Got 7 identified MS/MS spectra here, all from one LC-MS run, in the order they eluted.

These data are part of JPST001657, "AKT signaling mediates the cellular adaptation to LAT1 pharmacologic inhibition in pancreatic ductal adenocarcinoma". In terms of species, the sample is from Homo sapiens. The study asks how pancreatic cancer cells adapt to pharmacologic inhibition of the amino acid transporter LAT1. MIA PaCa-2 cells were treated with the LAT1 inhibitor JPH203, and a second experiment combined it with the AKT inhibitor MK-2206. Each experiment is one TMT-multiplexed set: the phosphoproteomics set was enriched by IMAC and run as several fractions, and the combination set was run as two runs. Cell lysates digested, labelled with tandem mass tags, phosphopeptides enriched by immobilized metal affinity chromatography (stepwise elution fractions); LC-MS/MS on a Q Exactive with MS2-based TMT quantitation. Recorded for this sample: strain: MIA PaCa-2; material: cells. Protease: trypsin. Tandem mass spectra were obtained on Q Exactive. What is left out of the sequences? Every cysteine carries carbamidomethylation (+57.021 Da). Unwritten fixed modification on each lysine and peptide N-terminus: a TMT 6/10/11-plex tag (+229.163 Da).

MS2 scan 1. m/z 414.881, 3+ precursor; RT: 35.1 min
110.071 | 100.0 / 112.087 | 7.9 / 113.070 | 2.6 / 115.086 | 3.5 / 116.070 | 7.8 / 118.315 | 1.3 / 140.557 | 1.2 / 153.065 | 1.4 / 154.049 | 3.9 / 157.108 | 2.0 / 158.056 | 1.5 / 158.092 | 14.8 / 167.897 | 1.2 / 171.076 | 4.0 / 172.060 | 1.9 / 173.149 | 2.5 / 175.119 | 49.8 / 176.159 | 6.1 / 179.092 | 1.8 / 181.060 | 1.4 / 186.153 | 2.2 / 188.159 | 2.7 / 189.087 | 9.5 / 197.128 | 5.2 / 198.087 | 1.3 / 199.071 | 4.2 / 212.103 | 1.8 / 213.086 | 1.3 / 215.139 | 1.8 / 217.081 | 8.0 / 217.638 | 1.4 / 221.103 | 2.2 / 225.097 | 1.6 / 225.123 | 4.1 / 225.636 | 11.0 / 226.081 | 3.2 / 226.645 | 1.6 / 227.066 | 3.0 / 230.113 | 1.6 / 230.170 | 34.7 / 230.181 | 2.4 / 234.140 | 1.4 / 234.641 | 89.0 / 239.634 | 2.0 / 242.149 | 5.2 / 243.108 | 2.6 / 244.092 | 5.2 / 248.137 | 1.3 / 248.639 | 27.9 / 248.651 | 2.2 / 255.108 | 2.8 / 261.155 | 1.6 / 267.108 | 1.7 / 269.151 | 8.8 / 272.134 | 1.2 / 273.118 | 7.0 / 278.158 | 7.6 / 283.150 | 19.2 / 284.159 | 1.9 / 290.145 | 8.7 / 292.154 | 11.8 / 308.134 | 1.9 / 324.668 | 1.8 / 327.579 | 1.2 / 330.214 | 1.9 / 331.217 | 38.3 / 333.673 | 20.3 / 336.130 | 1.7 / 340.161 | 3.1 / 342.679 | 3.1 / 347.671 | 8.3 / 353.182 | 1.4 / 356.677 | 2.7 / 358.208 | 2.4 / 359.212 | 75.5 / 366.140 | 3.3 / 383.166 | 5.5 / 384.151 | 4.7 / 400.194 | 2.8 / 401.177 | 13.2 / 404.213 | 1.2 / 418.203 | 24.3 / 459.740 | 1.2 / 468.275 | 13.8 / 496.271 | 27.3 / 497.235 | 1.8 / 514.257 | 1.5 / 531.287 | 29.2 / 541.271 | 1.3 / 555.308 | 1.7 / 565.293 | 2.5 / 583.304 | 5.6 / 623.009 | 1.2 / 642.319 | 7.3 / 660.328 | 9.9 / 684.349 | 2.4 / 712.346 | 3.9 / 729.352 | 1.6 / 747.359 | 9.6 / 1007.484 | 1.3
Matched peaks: 175.119 -> y1; 290.145 -> y2; 418.203 -> y3; 531.287 -> y4; 660.328 -> y5; 747.359 -> y6; 359.212 -> b1; 496.271 -> b2; 248.639 -> b2++; 583.304 -> b3; 292.154 -> b3++; 712.346 -> b4; 356.677 -> b4++; 157.108 -> y1-H2O; 158.092 -> y1-NH3; 272.134 -> y2-H2O; 273.118 -> y2-NH3; 400.194 -> y3-H2O; 401.177 -> y3-NH3; 514.257 -> y4-NH3; 642.319 -> y5-H2O; 729.352 -> y6-H2O; 239.634 -> b2-H2O++; 565.293 -> b3-H2O; 283.150 -> b3-H2O++; 347.671 -> b4-H2O++; 404.213 -> b5-H2O++; 331.217 -> a1; 468.275 -> a2; 555.308 -> a3; 684.349 -> a4; 189.087 -> int(SE-CO); 199.071 -> int(SE-H2O); 217.081 -> int(SE); 225.097 -> int(HS); 242.149 -> int(LQ); 244.092 -> int(QD); 110.071 -> H immonium; 112.087 -> R-NH3 immonium; 230.170 -> cleaved tag
Best candidate: EHSELQDR (0.99)
Chemical formula: C48[13C]4H84N15[15N]O19 | Species: Homo sapiens | Order taken from the database: none

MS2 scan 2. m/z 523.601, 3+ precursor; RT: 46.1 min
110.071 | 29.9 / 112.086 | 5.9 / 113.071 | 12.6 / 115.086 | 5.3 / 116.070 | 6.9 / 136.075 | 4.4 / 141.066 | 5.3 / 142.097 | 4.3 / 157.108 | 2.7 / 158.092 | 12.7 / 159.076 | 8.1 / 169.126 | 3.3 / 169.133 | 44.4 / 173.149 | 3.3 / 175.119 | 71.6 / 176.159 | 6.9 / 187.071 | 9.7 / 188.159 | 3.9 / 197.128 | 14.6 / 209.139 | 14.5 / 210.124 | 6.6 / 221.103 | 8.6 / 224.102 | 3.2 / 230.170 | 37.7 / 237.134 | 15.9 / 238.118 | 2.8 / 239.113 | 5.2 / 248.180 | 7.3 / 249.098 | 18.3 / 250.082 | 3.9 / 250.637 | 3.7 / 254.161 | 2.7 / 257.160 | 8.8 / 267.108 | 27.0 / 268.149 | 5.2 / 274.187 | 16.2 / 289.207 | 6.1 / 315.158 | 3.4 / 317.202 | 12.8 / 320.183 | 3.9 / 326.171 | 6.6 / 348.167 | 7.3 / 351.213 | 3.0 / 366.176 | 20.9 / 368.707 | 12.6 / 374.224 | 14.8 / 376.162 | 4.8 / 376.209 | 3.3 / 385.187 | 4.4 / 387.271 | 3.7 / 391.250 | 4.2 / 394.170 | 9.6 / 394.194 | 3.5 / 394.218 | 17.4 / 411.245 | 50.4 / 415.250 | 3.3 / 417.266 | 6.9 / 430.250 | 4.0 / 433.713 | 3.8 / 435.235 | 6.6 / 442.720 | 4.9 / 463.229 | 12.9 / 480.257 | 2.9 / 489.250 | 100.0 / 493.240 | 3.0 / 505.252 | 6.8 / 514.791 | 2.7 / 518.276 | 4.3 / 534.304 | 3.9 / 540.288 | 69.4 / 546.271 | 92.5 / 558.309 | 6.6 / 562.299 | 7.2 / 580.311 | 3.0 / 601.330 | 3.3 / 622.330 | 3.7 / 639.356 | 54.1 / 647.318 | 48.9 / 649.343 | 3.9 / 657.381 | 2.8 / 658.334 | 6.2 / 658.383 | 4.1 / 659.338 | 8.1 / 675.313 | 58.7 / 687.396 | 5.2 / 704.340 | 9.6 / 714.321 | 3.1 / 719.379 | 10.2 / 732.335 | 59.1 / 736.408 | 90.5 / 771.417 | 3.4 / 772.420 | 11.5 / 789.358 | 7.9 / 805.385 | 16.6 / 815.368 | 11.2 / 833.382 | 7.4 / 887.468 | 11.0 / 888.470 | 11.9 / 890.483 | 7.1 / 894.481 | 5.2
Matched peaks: 175.119 -> y1; 274.187 -> y2; 411.245 -> y3; 540.288 -> y4; 639.356 -> y5; 320.183 -> y5++; 736.408 -> y6; 368.707 -> y6++; 894.481 -> y8; 317.202 -> b1; 374.224 -> b2; 489.250 -> b3; 546.271 -> b4; 675.313 -> b5; 732.335 -> b6; 833.382 -> b7; 157.108 -> y1-H2O; 158.092 -> y1-NH3; 257.160 -> y2-NH3; 394.218 -> y3-NH3; 622.330 -> y5-NH3; 719.379 -> y6-NH3; 714.321 -> b6-H2O; 815.368 -> b7-H2O; 289.207 -> a1; 518.276 -> a4; 647.318 -> a5; 704.340 -> a6; 805.385 -> a7; 141.066 -> int(GT-H2O); 159.076 -> int(GT); 169.133 -> int(PV-CO); 187.071 -> int(GE); 197.128 -> int(PV); 209.139 -> int(HV-CO); 237.134 -> int(HV); 239.113 -> int(EH-CO); 249.098 -> int(EH-H2O); 267.108 -> int(EH); 326.171 -> int(PVE); 348.167 -> int(VEH-H2O); 366.176 -> int(VEH); 463.229 -> int(PVEH); 562.299 -> int(PVEHV); 110.071 -> H immonium; 112.086 -> R-NH3 immonium; 230.170 -> cleaved tag
Best candidate: SGDGEGTPVEHVR (0.99)
Chemical formula: C62[13C]4H106N19[15N]O24 | Species: Homo sapiens | Order taken from the database: none

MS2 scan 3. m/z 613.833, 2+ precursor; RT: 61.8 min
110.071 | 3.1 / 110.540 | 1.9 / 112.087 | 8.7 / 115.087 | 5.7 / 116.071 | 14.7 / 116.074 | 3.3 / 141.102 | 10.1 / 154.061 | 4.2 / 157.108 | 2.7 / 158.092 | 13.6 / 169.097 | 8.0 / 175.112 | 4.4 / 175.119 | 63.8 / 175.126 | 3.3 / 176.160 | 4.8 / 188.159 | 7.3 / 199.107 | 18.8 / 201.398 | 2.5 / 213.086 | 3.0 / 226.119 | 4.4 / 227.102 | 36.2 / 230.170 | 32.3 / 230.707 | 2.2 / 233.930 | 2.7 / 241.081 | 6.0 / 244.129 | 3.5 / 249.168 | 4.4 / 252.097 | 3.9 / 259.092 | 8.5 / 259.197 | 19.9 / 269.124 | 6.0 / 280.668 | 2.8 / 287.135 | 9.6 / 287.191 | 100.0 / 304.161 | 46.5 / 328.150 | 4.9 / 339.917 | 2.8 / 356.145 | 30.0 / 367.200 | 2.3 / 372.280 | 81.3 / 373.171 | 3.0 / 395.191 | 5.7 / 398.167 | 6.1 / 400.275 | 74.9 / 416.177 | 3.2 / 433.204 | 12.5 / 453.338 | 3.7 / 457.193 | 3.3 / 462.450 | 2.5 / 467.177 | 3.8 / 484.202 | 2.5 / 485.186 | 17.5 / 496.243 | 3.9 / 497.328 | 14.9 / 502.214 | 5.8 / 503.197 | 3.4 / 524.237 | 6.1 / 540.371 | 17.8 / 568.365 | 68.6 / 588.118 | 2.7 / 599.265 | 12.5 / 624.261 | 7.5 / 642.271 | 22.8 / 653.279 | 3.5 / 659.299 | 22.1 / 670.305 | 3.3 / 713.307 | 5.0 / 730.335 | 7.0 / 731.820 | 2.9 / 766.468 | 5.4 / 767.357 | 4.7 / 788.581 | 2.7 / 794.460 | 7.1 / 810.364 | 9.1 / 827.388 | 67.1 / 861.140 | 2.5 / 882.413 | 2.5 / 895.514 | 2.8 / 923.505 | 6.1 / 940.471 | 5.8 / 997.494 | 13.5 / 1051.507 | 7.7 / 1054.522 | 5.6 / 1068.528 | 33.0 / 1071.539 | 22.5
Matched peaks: 175.119 -> y1; 304.161 -> y2; 433.204 -> y3; 659.299 -> y5; 730.335 -> y6; 827.388 -> y7; 940.471 -> y8; 287.191 -> b1; 400.275 -> b2; 497.328 -> b3; 568.365 -> b4; 794.460 -> b6; 923.505 -> b7; 157.108 -> y1-H2O; 158.092 -> y1-NH3; 287.135 -> y2-NH3; 416.177 -> y3-NH3; 642.271 -> y5-NH3; 713.307 -> y6-NH3; 810.364 -> y7-NH3; 259.197 -> a1; 372.280 -> a2; 540.371 -> a4; 766.468 -> a6; 141.102 -> int(PA-CO); 169.097 -> int(PA); 199.107 -> int(PE-CO); 227.102 -> int(PE); 241.081 -> int(EE-H2O); 259.092 -> int(EE); 356.145 -> int(PEE); 395.191 -> int(PAPE); 485.186 -> int(PEEE); 524.237 -> int(PAPEE); 653.279 -> int(PAPEEE); 112.087 -> R-NH3 immonium; 230.170 -> cleaved tag
Best candidate: GIPAPEEER (0.99)
Chemical formula: C50[13C]4H88N13[15N]O18 | Species: Homo sapiens | Order taken from the database: P5-E6

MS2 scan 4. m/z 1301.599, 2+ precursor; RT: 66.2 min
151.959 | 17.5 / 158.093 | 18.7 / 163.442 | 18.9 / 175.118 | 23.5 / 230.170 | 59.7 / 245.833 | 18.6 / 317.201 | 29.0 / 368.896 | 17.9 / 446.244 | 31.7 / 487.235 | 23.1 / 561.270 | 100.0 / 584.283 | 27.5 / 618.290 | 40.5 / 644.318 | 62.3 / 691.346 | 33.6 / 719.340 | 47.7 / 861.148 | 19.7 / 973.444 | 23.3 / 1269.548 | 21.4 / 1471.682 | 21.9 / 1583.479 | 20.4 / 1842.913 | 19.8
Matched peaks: 175.118 -> y1; 644.318 -> y6; 973.444 -> y10; 1471.682 -> y16; 317.201 -> b1; 446.244 -> b2; 561.270 -> b3; 618.290 -> b4; 719.340 -> b5; 158.093 -> y1-NH3; 691.346 -> a5; 230.170 -> cleaved tag
Best candidate: SEDGTPAEDGTPAATGGSQPPSMGR (0.90)
Chemical formula: C102[13C]4H169N30[15N]O43S | Species: Homo sapiens | Order taken from the database: P6-D9, G10-T15, G16-Q19, P20-G24

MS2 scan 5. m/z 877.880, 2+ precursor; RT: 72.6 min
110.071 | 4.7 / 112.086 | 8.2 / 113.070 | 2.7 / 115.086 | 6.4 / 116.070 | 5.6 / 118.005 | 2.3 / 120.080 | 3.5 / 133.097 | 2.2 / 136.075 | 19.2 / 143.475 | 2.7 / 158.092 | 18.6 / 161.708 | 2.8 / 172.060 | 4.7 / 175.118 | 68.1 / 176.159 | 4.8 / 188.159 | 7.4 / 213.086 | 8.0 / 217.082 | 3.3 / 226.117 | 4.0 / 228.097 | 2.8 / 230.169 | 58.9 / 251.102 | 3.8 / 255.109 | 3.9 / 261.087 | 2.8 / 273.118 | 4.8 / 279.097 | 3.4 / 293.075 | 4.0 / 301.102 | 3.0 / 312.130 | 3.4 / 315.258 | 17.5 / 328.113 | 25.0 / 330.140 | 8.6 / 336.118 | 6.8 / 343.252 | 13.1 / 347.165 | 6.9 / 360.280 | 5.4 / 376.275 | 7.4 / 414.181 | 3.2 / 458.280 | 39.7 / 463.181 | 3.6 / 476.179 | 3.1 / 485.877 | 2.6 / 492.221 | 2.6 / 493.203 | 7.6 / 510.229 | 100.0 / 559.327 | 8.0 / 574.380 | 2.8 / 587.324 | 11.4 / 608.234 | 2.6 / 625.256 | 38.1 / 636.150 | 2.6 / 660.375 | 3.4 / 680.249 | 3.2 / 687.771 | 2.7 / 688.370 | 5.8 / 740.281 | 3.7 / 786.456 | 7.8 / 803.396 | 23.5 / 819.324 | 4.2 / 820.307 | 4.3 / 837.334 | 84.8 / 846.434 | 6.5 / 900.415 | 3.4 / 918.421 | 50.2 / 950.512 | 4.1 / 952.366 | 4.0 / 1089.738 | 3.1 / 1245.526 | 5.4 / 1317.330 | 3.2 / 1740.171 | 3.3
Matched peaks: 175.118 -> y1; 347.165 -> y3; 510.229 -> y4; 625.256 -> y5; 740.281 -> y6; 837.334 -> y7; 952.366 -> y8; 343.252 -> b1; 458.280 -> b2; 587.324 -> b3; 688.370 -> b4; 803.396 -> b5; 918.421 -> b6; 1245.526 -> b9; 158.092 -> y1-NH3; 273.118 -> y2-NH3; 330.140 -> y3-NH3; 492.221 -> y4-H2O; 493.203 -> y4-NH3; 608.234 -> y5-NH3; 819.324 -> y7-H2O; 820.307 -> y7-NH3; 900.415 -> b6-H2O; 315.258 -> a1; 559.327 -> a3; 660.375 -> a4; 213.086 -> int(DP); 217.082 -> int(TD); 251.102 -> int(DY-CO); 279.097 -> int(DY); 328.113 -> int(DDP); 336.118 -> int(DYG); 112.086 -> R-NH3 immonium; 136.075 -> Y immonium; 230.169 -> cleaved tag
Best candidate: LDETDDPDDYGDR (0.99)
Chemical formula: C69[13C]4H108N17[15N]O32 | Species: Homo sapiens | Order taken from the database: G11-D12

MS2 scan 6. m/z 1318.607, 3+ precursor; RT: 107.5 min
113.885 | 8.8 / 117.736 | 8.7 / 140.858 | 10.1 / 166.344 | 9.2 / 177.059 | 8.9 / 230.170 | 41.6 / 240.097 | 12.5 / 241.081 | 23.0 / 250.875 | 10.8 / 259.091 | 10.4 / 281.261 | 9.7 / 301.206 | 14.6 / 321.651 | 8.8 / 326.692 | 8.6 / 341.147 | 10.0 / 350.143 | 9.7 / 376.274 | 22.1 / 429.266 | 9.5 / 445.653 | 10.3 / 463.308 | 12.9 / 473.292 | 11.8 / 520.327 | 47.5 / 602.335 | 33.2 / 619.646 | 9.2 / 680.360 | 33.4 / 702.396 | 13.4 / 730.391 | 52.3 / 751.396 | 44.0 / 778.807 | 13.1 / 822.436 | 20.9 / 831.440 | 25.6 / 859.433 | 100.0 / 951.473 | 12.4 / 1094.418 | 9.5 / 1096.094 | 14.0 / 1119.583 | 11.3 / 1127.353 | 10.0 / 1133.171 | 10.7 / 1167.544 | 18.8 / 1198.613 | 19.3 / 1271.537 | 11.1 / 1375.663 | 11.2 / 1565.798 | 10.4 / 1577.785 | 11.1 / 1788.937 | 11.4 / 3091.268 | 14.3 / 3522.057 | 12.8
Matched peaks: 376.274 -> y1; 463.308 -> y2; 520.327 -> y3; 680.360 -> y4; 751.396 -> y5; 822.436 -> y6; 951.473 -> y7; 1167.544 -> y9; 301.206 -> b1; 473.292 -> b3; 602.335 -> b4; 730.391 -> b5; 859.433 -> b6; 1198.613 -> b9; 702.396 -> a5; 831.440 -> a6; 241.081 -> int(EE-H2O); 259.091 -> int(EE); 230.170 -> cleaved tag
Best candidate: AATEQEPLEGTEQTLDAEEEQEESEEAACGSK (0.90)
Chemical formula: C155[13C]8H259N39[15N]2O70S | Species: Homo sapiens | Order taken from the database: A2-T3, P7-E9, G10-E23, S24-E25

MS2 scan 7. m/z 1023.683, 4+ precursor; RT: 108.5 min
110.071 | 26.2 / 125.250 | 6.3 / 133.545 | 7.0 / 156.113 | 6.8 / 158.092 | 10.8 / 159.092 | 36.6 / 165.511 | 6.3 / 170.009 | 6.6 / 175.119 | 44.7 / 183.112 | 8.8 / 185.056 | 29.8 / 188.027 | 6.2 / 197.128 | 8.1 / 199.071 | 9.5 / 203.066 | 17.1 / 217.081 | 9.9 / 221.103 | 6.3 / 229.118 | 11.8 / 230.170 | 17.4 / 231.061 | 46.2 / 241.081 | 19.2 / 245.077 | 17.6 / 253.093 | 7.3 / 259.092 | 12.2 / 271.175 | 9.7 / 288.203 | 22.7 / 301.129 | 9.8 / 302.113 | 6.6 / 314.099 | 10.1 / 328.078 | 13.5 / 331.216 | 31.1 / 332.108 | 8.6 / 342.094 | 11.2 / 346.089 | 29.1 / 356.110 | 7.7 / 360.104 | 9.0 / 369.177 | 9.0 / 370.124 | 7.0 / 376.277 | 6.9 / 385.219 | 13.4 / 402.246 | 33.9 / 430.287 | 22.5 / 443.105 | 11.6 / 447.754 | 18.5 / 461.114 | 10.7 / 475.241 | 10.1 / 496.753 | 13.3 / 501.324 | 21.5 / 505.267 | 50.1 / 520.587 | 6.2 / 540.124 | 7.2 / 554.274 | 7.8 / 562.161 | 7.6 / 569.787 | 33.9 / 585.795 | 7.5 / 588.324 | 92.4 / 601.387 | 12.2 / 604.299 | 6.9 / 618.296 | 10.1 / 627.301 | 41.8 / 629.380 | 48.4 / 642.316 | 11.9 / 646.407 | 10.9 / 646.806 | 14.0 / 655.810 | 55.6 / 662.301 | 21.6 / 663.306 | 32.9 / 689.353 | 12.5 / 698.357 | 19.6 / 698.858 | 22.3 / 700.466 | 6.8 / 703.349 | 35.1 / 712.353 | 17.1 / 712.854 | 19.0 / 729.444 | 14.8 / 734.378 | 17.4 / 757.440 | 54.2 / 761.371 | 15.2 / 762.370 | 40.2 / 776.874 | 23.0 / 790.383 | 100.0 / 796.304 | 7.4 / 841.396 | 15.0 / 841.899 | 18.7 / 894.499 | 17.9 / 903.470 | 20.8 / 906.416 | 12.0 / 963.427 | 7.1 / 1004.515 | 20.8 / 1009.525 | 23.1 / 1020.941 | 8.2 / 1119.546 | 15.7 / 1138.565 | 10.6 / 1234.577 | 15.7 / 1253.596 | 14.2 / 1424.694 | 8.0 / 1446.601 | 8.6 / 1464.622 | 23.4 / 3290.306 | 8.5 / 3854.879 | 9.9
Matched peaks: 175.119 -> y1; 288.203 -> y2; 402.246 -> y3; 588.324 -> y4; 703.349 -> y5; 790.383 -> y6; 903.470 -> y7; 1004.515 -> y8; 1119.546 -> y9; 1234.577 -> y10; 1464.622 -> y12; 331.216 -> b1; 430.287 -> b2; 501.324 -> b3; 629.380 -> b4; 757.440 -> b5; 894.499 -> b6; 447.754 -> b6++; 1009.525 -> b7; 505.267 -> b7++; 1138.565 -> b8; 569.787 -> b8++; 1253.596 -> b9; 627.301 -> b9++; 655.810 -> b10++; 712.353 -> b11++; 776.874 -> b12++; 841.396 -> b13++; 963.427 -> b15++; 1020.941 -> b16++; 158.092 -> y1-NH3; 271.175 -> y2-NH3; 385.219 -> y3-NH3; 1446.601 -> y12-H2O; 496.753 -> b7-NH3++; 618.296 -> b9-H2O++; 646.806 -> b10-H2O++; 601.387 -> a4; 729.444 -> a5; 185.056 -> int(SD-H2O); 199.071 -> int(DT-H2O); 203.066 -> int(SD); 217.081 -> int(DT); 229.118 -> int(ID); 231.061 -> int(DD); 241.081 -> int(EE-H2O); 245.077 -> int(DE); 253.093 -> int(HD); 259.092 -> int(EE); 301.129 -> int(WN); 302.113 -> int(DW); 314.099 -> int(DDT-H2O); 332.108 -> int(DDT); 342.094 -> int(DED-H2O); 346.089 -> int(DDD); 360.104 -> int(DED); 461.114 -> int(DDDD); 110.071 -> H immonium; 159.092 -> W immonium; 230.170 -> cleaved tag; 712.854 -> b11++ isotope; 841.899 -> b13++ isotope
Best candidate: TVAQQHDEDGIEEEDDDDDEIDDDDTISDWNLR (0.99)
Chemical formula: C163[13C]4H248N43[15N]O76 | Species: Homo sapiens | Order taken from the database: E14-D15, D17-I21